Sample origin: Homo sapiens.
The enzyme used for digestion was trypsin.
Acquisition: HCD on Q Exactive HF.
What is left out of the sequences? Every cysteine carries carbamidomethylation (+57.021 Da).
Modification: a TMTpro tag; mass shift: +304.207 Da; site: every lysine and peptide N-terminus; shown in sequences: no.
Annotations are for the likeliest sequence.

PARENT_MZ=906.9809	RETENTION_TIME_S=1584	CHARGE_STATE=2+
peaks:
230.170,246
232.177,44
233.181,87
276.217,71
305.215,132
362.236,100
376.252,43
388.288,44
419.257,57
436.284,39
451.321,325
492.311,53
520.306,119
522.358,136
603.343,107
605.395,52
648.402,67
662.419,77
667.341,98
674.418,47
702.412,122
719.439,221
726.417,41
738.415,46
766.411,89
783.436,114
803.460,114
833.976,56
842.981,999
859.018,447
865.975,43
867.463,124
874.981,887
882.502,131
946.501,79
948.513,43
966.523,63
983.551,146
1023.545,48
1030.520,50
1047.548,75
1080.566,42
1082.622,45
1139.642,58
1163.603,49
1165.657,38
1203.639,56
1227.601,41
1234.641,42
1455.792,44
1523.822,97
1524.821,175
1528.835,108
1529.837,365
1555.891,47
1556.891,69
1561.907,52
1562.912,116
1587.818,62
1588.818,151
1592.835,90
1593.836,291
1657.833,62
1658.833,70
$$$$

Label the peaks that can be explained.
451.32,y1 +K
522.36,y2 +A
726.42,y4 +GM[Oxidation]
783.44,y5 +G
946.50,y6 +Y
1047.55,y7 +T
362.24,b1 +G
419.26,b2 +G
520.31,b3 +T
667.34,b4 +M[Oxidation]
766.41,b5 +V
867.46,b6 +T
1030.52,b7 +Y
605.40,y3-CH4SO
662.42,y4-CH4SO
719.44,y5-CH4SO
882.50,y6-CH4SO
983.55,y7-CH4SO
1082.62,y8-CH4SO
603.34,b4-CH4SO
702.41,b5-CH4SO
803.46,b6-CH4SO
966.52,b7-CH4SO
1023.55,b8-CH4SO
1080.57,b9-CH4SO
1227.60,b10-CH4SO
492.31,a3
738.42,a5
874.98,precursor-CH4SO²⁺
305.22,intact tag

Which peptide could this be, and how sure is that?
  GGTM[Oxidation]VTYGGM[Oxidation]AK 0.99